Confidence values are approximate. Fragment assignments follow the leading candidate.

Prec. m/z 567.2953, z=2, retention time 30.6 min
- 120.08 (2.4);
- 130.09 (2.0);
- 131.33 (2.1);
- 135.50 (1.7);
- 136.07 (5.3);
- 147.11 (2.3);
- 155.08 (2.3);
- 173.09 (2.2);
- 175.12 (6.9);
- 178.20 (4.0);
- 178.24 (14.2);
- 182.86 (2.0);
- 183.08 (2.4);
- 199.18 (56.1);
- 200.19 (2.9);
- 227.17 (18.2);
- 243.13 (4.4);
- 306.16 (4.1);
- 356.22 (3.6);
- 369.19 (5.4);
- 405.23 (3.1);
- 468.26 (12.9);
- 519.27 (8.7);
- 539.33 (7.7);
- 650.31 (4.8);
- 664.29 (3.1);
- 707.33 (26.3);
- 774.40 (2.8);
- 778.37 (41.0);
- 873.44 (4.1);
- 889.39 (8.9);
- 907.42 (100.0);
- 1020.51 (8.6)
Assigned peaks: 175.12 (y1); 199.18 (a2); 227.17 (b2); 243.13 (internal IE); 306.16 (y2); 356.22 (b3); 405.23 (y3); 519.27 (y4); 650.31 (y5); 707.33 (y6); 778.37 (y7); 889.39 (y8-H2O); 907.42 (y8); 1020.51 (y9)
Suggested sequence: LIEAGMNVMR
Match probability: 0.99
Could also be: n/a
Modified residues: none | Formula: C47H84N14O14S2 | Explained intensity: 78% | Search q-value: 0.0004 | Protein match: Uncharacterized protein (I4F81_012097, A0ACC3CHH7) | Precursor neutral mass: 1132.576 Da | Order not fixed by the main ion series: none

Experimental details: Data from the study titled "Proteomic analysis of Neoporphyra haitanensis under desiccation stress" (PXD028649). Species of origin: Pyropia haitanensis. Experimental condition: material: thalli; treatment: desiccation to 5% relative water content. The protease used was trypsin. The instrument was Orbitrap Fusion Lumos, and the fragmentation method was HCD.